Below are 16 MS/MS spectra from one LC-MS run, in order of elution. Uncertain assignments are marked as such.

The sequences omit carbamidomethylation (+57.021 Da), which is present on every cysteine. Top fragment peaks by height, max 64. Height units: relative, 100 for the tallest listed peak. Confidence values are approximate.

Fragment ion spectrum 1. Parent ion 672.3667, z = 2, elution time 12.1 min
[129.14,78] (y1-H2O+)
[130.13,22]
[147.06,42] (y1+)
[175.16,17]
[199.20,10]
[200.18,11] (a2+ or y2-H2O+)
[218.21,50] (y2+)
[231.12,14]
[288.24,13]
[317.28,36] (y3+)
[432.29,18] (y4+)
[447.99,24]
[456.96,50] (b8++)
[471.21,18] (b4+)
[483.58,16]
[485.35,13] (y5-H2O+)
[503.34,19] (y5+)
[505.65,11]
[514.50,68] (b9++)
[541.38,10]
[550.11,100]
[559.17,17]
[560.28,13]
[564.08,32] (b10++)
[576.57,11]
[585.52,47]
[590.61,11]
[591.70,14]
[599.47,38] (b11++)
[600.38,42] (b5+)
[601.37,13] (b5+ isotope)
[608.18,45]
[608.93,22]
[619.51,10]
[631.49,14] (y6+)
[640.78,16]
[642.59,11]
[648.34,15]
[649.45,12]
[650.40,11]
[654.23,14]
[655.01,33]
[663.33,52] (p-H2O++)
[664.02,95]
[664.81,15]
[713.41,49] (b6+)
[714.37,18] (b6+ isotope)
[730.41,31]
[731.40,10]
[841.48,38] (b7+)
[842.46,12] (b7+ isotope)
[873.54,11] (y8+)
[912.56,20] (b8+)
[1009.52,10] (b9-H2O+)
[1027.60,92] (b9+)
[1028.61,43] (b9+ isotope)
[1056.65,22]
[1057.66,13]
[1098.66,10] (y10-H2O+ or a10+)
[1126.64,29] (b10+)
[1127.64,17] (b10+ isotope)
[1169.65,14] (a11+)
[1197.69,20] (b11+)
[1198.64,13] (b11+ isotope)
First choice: ARNEELKADVAK, 0.99
Formula: C56H98N18O20 | Mass error: -1.2 ppm | Bond coverage: 8 of 11 | Protein: Uncharacterized protein (A0A913WWE5) | Measured neutral mass: 1342.719 Da | Order taken from the database: A1-E4

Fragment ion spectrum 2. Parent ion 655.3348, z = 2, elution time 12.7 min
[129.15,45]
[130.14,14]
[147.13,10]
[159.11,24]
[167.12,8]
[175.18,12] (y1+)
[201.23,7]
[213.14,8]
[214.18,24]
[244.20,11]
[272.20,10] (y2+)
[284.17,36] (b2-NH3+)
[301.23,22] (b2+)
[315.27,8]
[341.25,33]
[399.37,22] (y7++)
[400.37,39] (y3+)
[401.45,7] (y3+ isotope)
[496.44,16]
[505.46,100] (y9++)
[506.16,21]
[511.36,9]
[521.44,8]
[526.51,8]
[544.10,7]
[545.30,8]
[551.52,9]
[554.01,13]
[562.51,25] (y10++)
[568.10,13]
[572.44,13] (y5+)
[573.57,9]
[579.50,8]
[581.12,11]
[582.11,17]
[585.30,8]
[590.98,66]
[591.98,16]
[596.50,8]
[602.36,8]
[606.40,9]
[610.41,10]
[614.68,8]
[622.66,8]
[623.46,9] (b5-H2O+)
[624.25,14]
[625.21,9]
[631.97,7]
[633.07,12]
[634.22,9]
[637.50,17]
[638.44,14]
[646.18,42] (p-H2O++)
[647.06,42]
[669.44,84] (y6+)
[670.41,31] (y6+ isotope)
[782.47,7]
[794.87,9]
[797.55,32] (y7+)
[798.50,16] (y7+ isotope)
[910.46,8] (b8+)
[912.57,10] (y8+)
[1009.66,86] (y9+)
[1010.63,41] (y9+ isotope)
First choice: WNPDKPGDKPR, 0.99
Formula: C58H88N18O17 | Mass error: -1.9 ppm | Bond coverage: 9 of 10 | Measured neutral mass: 1308.655 Da | Order taken from the database: G7-D8

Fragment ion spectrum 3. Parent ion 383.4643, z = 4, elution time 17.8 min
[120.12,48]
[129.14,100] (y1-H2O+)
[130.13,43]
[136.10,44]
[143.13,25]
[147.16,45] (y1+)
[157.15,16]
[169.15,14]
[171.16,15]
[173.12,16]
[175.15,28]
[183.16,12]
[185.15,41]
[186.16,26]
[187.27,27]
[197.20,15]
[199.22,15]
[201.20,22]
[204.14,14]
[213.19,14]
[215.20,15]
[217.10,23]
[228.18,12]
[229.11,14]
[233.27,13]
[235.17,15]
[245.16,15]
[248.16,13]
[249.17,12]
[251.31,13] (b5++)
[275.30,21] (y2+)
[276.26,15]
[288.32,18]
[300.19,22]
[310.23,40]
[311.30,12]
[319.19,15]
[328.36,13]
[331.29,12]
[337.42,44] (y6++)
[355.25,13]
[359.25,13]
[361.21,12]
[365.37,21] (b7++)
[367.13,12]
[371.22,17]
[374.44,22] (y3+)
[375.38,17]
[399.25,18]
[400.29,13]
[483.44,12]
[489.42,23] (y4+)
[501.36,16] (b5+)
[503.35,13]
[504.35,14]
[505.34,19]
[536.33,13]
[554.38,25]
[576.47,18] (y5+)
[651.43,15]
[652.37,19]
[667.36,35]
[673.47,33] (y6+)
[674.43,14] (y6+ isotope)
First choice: TGKLTLDEPSDVKK, 0.99
Formula: C66H115N17O24 | Mass error: -1.3 ppm | Bond coverage: 8 of 13 | Protein: Neuroglian-like (A0A913YNL4) | Measured neutral mass: 1529.828 Da | Order taken from the database: T1-T5, L6-D7

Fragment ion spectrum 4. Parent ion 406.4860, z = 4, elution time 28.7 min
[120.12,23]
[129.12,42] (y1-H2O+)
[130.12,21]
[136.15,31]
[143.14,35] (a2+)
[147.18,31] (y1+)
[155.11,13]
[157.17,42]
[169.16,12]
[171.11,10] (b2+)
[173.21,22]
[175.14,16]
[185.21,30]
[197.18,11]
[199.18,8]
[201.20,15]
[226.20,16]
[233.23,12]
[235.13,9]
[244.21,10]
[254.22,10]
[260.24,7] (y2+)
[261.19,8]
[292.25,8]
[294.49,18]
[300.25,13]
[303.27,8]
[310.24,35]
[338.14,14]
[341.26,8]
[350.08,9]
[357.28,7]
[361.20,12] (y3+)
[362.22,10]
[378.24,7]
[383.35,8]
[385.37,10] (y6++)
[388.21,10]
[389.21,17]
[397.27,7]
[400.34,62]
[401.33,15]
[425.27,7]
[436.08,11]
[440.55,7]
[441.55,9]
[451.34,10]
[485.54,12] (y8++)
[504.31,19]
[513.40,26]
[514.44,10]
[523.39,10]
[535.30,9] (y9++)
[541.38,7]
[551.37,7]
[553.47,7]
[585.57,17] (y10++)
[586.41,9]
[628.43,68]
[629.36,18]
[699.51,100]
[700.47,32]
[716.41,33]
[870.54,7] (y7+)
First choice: GISPVTVVTHRDTLK, 0.75 / GLSPVTVVTHRDTLK, 0.15
Leucine and isoleucine cannot be told apart here.
Measured neutral mass: 1621.915 Da

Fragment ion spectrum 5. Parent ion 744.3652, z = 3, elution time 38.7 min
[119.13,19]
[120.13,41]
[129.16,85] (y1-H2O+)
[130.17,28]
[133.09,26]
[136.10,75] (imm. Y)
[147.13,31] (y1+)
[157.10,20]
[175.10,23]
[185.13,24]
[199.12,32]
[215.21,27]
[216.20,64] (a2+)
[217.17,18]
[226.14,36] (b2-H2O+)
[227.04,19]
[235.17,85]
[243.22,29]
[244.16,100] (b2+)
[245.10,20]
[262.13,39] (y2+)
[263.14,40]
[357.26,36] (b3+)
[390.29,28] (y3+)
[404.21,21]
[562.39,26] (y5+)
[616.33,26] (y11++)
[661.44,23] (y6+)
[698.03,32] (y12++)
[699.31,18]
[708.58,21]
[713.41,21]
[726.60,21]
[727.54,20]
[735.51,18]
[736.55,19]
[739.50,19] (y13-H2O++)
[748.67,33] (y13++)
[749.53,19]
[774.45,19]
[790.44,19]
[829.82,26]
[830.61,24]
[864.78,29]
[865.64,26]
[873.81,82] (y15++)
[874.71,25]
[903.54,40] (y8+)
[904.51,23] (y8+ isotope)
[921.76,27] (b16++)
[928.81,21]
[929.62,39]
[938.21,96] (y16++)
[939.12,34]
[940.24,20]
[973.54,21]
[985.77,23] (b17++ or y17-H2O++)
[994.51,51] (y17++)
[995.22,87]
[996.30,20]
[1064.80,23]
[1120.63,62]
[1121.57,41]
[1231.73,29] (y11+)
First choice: NELESYTYSLKNQVGDKDK, 0.99
Formula: C96H151N25O36 | Mass error: -0.7 ppm | Bond coverage: 12 of 18 | Protein: Uncharacterized protein (A0A913YB00) | Measured neutral mass: 2230.074 Da | Order taken from the database: N1-E2, S5-Y6, S9-K11, N12-Q13, G15-D16

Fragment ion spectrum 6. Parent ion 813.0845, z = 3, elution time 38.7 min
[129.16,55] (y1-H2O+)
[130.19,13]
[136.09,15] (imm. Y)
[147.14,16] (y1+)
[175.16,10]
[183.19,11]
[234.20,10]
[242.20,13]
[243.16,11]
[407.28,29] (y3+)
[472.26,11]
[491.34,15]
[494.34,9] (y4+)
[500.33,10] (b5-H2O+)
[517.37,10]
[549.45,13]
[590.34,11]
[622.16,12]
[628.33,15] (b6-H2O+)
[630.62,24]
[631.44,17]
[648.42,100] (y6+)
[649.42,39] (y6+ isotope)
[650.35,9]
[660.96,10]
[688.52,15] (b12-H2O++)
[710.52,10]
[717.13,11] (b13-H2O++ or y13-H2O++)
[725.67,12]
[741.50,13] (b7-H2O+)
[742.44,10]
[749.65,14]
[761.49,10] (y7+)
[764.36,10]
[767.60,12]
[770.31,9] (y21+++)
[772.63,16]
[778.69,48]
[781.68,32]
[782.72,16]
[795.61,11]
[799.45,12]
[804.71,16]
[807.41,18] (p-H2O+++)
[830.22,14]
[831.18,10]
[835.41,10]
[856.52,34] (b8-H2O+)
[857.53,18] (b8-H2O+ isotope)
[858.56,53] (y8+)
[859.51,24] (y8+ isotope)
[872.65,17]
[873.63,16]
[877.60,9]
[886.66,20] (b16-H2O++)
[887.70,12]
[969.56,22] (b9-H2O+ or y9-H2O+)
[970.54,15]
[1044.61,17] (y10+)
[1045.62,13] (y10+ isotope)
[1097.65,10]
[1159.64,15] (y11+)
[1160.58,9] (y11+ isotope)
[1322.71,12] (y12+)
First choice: EPGPHKLDIKYDGEPIPGSPYK, 0.99
Formula: C112H169N27O34 | Mass error: -0.4 ppm | Bond coverage: 10 of 21 | Protein: Calponin-homology (CH) domain-containing protein (A0A913WYH0) | Measured neutral mass: 2436.232 Da | Order taken from the database: P2-K10, G13-E14, P17-G18, P20-Y21

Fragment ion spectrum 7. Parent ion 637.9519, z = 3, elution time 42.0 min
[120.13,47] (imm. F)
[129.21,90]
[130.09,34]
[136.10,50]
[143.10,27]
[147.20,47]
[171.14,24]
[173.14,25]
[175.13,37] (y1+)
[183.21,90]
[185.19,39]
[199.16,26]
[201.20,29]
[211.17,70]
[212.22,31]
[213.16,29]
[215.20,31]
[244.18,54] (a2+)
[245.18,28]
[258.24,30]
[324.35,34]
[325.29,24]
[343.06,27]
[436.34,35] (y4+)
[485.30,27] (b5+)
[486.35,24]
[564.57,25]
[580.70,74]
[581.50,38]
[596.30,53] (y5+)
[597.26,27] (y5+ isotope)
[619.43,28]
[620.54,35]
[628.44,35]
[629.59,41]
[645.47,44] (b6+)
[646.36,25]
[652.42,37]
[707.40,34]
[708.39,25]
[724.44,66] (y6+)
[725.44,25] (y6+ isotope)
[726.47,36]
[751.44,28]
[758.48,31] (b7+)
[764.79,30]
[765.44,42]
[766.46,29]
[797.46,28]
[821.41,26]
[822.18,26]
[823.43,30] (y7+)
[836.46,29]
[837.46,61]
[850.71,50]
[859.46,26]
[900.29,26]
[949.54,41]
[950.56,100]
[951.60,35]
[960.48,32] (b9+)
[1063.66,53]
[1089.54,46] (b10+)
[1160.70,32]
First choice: DRGGVCISDEVQCGFGR, 0.99
Formula: C76H122N26O28S2 | Mass error: -1.3 ppm | Bond coverage: 9 of 16 | Protein: Alanine--glyoxylate aminotransferase 2, mitochondrial (A0A913XKH8) | Measured neutral mass: 1910.834 Da | Order taken from the database: D1-V5, S8-D9, G14-G16

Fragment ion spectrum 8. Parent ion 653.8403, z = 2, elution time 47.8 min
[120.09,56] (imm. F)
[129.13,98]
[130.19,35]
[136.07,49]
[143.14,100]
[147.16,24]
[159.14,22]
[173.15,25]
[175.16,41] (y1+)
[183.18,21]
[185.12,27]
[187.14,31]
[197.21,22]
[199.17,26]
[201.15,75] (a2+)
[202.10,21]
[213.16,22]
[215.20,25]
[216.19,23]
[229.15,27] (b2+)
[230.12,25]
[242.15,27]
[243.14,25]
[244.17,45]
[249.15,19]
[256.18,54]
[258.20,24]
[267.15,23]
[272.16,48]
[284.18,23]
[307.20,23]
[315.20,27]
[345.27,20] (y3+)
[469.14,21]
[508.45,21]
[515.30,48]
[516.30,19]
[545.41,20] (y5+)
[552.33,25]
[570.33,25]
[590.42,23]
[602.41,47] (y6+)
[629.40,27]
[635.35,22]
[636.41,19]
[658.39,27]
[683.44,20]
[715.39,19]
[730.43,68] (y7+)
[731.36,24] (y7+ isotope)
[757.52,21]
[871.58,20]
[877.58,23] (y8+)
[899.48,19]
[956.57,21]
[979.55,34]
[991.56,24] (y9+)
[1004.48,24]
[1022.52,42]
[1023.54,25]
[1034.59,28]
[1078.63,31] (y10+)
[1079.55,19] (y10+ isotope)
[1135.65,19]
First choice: DISNFQGTVGLR, 0.99
Formula: C56H91N17O19 | Mass error: -1.3 ppm | Bond coverage: 8 of 11 | Protein: Orn/DAP/Arg decarboxylase 2 N-terminal domain-containing protein (A0A913XHZ9) | Measured neutral mass: 1305.666 Da | Order taken from the database: D1-I2, T8-V9, G10-L11

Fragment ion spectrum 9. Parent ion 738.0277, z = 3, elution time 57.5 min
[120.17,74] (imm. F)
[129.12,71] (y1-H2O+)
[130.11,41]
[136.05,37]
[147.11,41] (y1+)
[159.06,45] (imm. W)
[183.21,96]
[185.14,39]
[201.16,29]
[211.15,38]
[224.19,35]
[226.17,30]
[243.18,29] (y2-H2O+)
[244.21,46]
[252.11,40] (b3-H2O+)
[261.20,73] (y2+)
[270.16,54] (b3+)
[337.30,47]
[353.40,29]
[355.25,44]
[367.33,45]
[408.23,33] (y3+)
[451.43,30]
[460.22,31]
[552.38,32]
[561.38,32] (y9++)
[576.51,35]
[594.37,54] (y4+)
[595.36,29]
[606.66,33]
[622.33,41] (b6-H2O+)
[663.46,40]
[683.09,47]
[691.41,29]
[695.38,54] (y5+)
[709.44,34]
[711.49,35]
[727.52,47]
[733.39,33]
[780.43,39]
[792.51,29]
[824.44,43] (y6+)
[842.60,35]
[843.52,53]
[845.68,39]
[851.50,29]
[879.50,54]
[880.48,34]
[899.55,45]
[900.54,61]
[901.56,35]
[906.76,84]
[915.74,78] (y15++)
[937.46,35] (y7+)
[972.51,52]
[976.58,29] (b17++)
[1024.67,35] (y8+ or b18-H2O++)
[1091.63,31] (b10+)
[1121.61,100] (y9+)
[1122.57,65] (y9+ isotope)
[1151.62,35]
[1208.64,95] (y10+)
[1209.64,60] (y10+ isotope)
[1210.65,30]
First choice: DGPIEQQHVSPSLETWFNK, 0.99
Formula: C99H146N26O32 | Mass error: +0.7 ppm | Bond coverage: 11 of 18 | Protein: Uncharacterized protein (A0A913XFM2) | Measured neutral mass: 2211.061 Da | Order taken from the database: D1-P3, E5-V9, P11-S12

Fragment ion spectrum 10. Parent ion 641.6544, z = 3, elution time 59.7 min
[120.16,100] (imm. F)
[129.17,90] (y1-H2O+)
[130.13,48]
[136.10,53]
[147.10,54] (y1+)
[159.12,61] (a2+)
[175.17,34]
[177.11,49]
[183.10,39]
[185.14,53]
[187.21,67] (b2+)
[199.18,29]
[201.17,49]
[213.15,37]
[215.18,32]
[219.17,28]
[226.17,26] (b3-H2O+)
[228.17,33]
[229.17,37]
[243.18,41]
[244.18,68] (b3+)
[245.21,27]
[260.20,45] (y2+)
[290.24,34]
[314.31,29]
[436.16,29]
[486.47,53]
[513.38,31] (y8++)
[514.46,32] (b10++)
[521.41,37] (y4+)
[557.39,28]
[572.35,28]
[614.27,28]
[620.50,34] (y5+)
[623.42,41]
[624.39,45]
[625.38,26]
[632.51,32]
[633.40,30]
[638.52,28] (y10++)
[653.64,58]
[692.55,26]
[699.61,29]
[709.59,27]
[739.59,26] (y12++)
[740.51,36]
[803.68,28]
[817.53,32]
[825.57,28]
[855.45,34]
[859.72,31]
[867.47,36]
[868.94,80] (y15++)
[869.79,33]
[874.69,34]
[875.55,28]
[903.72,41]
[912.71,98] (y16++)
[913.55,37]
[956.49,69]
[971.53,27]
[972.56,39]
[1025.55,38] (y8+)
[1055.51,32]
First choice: VSGTTSDHIEEFVFNLK, 0.99
Formula: C86H131N21O29 | Mass error: -0.4 ppm | Bond coverage: 11 of 16 | Measured neutral mass: 1921.941 Da | Order taken from the database: S6-D7, H8-I9, E11-F12, F14-N15

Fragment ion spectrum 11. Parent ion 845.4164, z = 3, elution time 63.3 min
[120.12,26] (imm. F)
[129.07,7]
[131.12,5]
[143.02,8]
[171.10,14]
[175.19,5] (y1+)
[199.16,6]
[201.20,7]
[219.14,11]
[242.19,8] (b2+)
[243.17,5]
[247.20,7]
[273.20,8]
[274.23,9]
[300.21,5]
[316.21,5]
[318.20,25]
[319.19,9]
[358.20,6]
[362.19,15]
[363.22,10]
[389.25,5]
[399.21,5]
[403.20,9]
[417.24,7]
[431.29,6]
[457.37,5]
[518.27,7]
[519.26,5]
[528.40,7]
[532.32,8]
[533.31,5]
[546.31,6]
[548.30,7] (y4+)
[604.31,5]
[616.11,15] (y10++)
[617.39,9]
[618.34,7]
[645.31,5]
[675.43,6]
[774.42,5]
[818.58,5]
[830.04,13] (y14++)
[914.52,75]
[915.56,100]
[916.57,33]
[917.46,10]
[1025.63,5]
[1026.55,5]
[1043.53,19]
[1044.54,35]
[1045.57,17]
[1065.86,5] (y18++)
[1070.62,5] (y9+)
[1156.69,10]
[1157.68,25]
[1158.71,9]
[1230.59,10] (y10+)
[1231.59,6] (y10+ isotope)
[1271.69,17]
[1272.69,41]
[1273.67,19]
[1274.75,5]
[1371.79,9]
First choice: LQYDELNPFAICGSSYKPLYR, 0.90
Formula: C116H172N28O34S | Mass error: -1.5 ppm | Bond coverage: 7 of 20 | Protein: Coatomer subunit alpha (A0A913WTH0) | Measured neutral mass: 2533.227 Da | Order taken from the database: L1-Q2, D4-N7, P8-I11, G13-K17, P18-Y20

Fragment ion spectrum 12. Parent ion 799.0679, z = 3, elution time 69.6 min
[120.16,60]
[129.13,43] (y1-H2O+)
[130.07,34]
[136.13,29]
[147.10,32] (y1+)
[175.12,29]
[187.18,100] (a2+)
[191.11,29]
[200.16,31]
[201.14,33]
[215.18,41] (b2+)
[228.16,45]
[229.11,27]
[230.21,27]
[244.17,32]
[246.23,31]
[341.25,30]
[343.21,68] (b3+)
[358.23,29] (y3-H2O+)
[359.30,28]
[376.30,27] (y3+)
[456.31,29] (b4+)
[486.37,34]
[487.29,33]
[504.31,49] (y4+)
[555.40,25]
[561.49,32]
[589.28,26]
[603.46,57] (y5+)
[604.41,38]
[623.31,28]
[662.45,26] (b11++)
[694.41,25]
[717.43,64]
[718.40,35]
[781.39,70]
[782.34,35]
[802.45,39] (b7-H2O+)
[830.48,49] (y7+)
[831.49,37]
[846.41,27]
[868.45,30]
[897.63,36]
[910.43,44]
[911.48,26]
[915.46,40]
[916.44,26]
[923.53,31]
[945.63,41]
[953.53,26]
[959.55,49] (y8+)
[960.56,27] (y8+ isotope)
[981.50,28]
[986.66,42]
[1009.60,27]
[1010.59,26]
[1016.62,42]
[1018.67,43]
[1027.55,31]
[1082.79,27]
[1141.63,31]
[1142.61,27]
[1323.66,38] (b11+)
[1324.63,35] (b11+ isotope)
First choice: DVQILNHCIDDIENLVQQTK, 0.99
Formula: C101H167N29O36S | Mass error: -1.3 ppm | Bond coverage: 10 of 19 | Protein: Epidermal growth factor receptor kinase substrate 8 (A0A913XRS8) | Measured neutral mass: 2394.182 Da | Order taken from the database: D1-V2, L5-D11, N14-L15, Q18-T19

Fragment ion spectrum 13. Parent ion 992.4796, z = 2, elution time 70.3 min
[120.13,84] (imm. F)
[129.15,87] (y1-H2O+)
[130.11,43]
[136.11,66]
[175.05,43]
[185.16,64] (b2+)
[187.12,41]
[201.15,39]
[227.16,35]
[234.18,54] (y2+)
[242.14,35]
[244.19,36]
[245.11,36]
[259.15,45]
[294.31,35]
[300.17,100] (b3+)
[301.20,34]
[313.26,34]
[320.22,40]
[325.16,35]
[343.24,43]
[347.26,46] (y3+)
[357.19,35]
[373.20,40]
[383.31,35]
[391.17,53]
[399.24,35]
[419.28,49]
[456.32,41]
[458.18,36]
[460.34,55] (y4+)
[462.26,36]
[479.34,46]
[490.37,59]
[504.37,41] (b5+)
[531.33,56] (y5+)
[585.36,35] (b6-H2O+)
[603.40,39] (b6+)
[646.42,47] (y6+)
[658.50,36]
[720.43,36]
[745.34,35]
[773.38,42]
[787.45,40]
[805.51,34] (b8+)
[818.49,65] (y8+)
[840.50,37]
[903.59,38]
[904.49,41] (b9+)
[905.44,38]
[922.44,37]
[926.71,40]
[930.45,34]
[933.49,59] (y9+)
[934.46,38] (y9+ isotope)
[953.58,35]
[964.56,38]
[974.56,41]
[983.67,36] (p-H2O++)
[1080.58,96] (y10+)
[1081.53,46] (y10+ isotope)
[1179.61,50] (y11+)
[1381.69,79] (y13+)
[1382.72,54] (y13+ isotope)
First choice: IADFGVSDVFDGDDALLSK, 0.99
Formula: C88H134N20O32 | Mass error: -1.3 ppm | Bond coverage: 13 of 18 | Measured neutral mass: 1982.945 Da | Order taken from the database: I1-A2, F4-G5, S7-D8, G12-D13, S18-K19

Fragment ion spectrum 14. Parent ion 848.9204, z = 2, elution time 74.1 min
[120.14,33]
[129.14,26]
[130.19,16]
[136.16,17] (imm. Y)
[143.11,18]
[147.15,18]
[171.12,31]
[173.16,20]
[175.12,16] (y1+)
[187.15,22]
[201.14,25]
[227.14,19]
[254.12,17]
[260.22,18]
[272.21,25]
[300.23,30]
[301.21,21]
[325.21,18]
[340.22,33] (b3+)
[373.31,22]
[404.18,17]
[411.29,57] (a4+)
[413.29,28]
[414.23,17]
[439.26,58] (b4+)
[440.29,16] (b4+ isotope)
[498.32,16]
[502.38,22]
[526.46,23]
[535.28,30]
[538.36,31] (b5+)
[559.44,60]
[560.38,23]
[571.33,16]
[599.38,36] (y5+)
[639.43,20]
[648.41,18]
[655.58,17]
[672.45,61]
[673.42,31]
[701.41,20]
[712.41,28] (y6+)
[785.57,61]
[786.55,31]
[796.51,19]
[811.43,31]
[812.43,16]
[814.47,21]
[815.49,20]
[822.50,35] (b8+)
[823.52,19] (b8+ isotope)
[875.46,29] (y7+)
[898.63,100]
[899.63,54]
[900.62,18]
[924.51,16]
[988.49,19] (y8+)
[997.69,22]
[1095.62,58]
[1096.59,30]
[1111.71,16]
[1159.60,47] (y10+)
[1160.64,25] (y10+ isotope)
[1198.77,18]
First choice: [Gln->pyro-Glu]-QLDVVGNLYIGGYM[Oxidation]R, 0.99
Formula: C76H117N19O23S | Mass error: -1.6 ppm | Bond coverage: 8 of 14 | Protein: Neurexin-4 (A0A913WRN9) | Measured neutral mass: 1695.826 Da | Order taken from the database: Q1-D3, G6-N7, G11-M14

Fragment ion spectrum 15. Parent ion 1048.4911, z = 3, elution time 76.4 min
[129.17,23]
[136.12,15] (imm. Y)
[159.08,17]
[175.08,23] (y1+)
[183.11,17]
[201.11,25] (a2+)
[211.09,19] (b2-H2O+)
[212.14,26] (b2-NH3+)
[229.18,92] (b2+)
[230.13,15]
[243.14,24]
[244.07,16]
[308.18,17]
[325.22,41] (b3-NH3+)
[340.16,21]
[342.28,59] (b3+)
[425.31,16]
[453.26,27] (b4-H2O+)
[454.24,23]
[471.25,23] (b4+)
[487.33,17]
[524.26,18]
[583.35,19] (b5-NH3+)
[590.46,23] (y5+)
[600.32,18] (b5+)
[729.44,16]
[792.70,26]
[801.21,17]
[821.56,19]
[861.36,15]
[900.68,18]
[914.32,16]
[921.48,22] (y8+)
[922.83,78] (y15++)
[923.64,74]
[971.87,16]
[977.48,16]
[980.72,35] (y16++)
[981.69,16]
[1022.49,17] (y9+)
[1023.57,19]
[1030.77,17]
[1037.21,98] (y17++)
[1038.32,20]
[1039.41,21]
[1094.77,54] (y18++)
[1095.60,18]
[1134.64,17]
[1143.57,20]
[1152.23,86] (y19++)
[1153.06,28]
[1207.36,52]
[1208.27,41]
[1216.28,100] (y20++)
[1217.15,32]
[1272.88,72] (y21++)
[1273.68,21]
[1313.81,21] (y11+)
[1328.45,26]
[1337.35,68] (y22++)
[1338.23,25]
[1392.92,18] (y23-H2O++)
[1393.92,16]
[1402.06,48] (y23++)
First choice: NNLEELQDDLDFLRDQYTTTEVNMAR, 0.99
Formula: C132H207N37O50S | Mass error: +0.0 ppm | Bond coverage: 15 of 25 | Protein: Prefoldin subunit 3 (A0A913Y2X0) | Measured neutral mass: 3142.451 Da | Order taken from the database: F12-D15, Q16-Y17, T19-E21, V22-A25

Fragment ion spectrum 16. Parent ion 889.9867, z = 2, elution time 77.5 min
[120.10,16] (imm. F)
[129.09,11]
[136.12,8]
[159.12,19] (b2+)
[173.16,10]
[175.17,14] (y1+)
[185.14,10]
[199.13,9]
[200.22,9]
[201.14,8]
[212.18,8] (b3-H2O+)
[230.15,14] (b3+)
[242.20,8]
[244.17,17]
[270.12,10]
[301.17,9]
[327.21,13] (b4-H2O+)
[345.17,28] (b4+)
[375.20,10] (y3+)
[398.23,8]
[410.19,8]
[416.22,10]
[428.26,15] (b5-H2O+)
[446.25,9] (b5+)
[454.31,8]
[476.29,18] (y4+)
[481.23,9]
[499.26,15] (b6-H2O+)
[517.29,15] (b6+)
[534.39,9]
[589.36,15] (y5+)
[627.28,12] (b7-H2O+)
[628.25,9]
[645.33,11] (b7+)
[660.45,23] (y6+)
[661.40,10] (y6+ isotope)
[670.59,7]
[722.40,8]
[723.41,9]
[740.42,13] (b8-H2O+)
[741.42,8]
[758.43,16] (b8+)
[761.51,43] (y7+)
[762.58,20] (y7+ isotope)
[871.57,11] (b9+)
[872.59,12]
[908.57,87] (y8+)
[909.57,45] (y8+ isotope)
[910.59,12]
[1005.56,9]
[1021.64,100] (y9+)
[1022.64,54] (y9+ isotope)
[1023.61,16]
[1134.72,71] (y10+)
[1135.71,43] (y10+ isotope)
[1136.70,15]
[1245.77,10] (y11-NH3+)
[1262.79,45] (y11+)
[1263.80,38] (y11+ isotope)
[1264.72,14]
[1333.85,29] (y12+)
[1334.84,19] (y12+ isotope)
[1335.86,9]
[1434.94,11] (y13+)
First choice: TGADTAQLLFTALTTVR, 0.99
Formula: C78H131N21O26 | Mass error: +0.8 ppm | Bond coverage: 14 of 16 | Protein: Ubiquinone biosynthesis protein (A0A913WRD9) | Measured neutral mass: 1777.959 Da | Order taken from the database: T1-G2, T15-V16

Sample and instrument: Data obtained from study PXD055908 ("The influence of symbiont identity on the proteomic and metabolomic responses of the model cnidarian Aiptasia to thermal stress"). Organism: Exaiptasia diaphana. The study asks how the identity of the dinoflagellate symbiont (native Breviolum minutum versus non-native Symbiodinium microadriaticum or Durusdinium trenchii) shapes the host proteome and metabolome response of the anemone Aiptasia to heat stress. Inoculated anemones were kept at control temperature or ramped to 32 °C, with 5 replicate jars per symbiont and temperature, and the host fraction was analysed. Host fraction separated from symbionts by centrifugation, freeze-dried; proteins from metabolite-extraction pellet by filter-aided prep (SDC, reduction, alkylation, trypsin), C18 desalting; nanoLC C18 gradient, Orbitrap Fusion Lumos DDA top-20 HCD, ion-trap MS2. Sample details: material: host tissue fraction (symbionts removed). Digested with trypsin. Data were collected with HCD fragmentation on Orbitrap Fusion Lumos. Low-resolution MS/MS; allow 0.5 m/z on fragment masses.